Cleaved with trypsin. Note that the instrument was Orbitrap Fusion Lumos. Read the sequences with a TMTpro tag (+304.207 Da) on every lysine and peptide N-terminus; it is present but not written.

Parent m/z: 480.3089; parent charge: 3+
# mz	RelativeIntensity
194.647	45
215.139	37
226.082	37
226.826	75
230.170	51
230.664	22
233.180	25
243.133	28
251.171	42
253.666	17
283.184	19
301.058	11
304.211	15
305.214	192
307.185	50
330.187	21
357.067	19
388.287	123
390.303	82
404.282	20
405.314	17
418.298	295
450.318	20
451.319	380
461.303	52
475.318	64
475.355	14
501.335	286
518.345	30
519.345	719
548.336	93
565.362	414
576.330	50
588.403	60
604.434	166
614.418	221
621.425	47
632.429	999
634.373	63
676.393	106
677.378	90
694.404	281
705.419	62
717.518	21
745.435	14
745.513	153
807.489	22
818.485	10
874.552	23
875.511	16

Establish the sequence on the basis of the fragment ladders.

The neutral mass calculated from the precursor m/z 480.3089 and charge 3+ is 1437.905 Da.

Starting from water plus a proton (19.018), the y series reads from the C-terminus:
y1 451.319: +432.301 = K(+304.21)
y2 565.362: +114.043 = N
y3 694.404: +129.042 = E
y4 807.489: +113.085 = L/I
From the final y ion to the whole peptide (MH+): 631.42 = an unresolved gap

b ladder as read from the N-terminus, with a proton (1.007) as the base:
b1 418.298: +417.291 = L/I with the terminal +304.21
b2 519.345: +101.047 = T
b3 632.429: +113.084 = L/I
b4 745.513: +113.084 = L/I
b5 874.552: +129.039 = E
Beyond the last b ion, up to the whole peptide (MH+, less water): 546.35 = a gap that fits K(+304.21) + N (order open)

The matched peptide reads ITLIENK and has a calculated mass of 1437.905 Da. The steps do not tell L from I, so the letters chosen there are not shown by the ladders.

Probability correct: 0.98
Explained peaks: 451.319 y1 | 565.362 y2 | 283.184 y2++ | 694.404 y3 | 807.489 y4 | 418.298 b1 | 519.345 b2 | 632.429 b3 | 745.513 b4 | 874.552 b5 | 548.336 y2-NH3 | 676.393 y3-H2O | 677.378 y3-NH3 | 501.335 b2-H2O | 614.418 b3-H2O | 390.303 a1 | 604.434 a3 | 717.518 a4 | 215.139 int(TL) | 243.133 int(IE) | 305.214 cleaved tag